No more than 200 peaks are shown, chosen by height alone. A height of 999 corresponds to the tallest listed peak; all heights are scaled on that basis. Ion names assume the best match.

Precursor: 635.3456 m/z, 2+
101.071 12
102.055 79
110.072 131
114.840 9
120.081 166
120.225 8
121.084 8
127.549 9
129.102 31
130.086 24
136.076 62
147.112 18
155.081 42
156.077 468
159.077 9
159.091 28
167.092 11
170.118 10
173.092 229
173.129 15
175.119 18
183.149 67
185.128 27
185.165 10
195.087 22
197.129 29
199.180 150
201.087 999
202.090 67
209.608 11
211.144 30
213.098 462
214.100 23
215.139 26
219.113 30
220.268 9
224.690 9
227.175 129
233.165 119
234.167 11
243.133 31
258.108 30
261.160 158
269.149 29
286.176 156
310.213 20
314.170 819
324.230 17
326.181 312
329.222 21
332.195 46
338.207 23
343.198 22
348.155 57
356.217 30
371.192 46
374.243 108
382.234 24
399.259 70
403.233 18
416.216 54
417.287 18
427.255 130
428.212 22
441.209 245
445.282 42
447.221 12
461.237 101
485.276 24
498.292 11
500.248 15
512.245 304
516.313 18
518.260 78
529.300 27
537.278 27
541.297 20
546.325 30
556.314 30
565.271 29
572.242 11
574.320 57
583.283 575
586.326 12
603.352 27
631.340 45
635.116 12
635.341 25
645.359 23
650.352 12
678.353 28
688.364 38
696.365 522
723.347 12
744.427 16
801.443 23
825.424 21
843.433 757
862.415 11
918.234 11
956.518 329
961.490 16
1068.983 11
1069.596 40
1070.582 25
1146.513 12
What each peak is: 156.08 y1; 213.10 y2; 326.18 y3; 441.21 y4; 512.25 y5; 583.28 y6; 696.37 y7; 843.43 y8; 956.52 y9; 1069.60 y10; 201.09 b2; 314.17 b3; 427.26 b4; 574.32 b5; 195.09 y2-H2O; 565.27 y6-H2O; 678.35 y7-H2O; 825.42 y8-H2O; 556.31 b5-H2O; 173.09 a2; 286.18 a3; 399.26 a4; 546.33 a5; 635.34 prec^2+; 185.13 internal LA; 199.18 internal IL-CO; 215.14 internal EI-CO; 227.18 internal IL; 233.17 internal LF-CO; 243.13 internal EI; 258.11 internal AAD; 261.16 internal LF; 332.20 internal FLA; 338.21 internal EIL-H2O; 356.22 internal EIL; 371.19 internal LAAD; 374.24 internal ILF; 403.23 internal FLAA; 445.28 internal LFLA; 102.06 imm(E); 110.07 imm(H); 120.08 imm(F); 121.08 imm(F) isotope; 202.09 b2 isotope; 214.10 y2 isotope; 234.17 internal LF-CO isotope
Best candidate: AEILFLAADLGH
Chance of being right: 0.99
PTMs: none
Chemical formula: C59H92N14O17
Error: +0.1 ppm
Bond coverage: 10 of 11
Protein: S1/P1 Nuclease (SAMN05444388_110104, A0A1M5SRC4)
Species: Flavobacterium johnsoniae
Measured neutral mass: 1268.677 Da

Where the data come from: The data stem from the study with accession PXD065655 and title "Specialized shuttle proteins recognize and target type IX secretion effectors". Derived from Flavobacterium johnsoniae. Experimental condition: strain: CJ1827 (streptomycin-resistant derivative of ATCC 17061); material: cell lysate; medium: Casitone Yeast Extract (CYE); extract: anti-GFP co-immunoprecipitation after DSSO cross-linking. Cleaved with trypsin. The instrument used was Q Exactive Plus. The peak lists were processed by MaxQuant, which moves fragments of known charge to their 1+ m/z.